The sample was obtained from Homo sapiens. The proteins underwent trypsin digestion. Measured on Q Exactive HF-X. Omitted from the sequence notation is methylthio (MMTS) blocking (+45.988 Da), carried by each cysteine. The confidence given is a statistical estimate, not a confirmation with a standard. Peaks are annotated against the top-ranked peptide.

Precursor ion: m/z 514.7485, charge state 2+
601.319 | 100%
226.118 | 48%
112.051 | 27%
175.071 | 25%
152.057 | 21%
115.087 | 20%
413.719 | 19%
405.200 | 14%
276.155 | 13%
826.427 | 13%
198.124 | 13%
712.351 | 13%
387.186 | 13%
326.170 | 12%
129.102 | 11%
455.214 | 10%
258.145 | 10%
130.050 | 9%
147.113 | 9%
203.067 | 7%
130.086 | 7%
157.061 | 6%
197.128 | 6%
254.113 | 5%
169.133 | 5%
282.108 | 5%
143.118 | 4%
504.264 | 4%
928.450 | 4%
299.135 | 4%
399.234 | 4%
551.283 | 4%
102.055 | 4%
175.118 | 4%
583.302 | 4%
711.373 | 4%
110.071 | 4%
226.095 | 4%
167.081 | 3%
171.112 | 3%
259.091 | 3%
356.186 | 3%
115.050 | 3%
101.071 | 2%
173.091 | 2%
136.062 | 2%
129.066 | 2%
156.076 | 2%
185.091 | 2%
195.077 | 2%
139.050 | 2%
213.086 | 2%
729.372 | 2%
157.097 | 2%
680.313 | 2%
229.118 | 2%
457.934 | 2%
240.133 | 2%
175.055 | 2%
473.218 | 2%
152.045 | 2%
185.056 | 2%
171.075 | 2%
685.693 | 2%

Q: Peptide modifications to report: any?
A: The answer is no.

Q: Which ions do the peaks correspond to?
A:
101.071 → Imm-Q
102.055 → Imm-E
129.102 → y1-H2O
130.086 → y1-NH3
147.113 → y1
157.097 → internal SP-CO
167.081 → internal SP-H2O
169.133 → internal PV-CO
175.071 → a2
185.056 → b2-H2O
185.091 → internal SP
197.128 → internal PV
198.124 → internal PQ-CO
203.067 → b2
226.118 → internal PQ
229.118 → internal VE
258.145 → y2-H2O
259.091 → internal EE
276.155 → y2
282.108 → b3-H2O
326.170 → internal PVE
356.186 → y6-H2O 2+
387.186 → y3-H2O
405.200 → y3
413.719 → y7 2+
455.214 → internal PVEE
504.264 → y4
551.283 → internal PQPVE
583.302 → y5-H2O
601.319 → y5
711.373 → y6-H2O
712.351 → y6-NH3
729.372 → y6
826.427 → y7

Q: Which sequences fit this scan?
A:
1. DSPQPVEEK [0.99]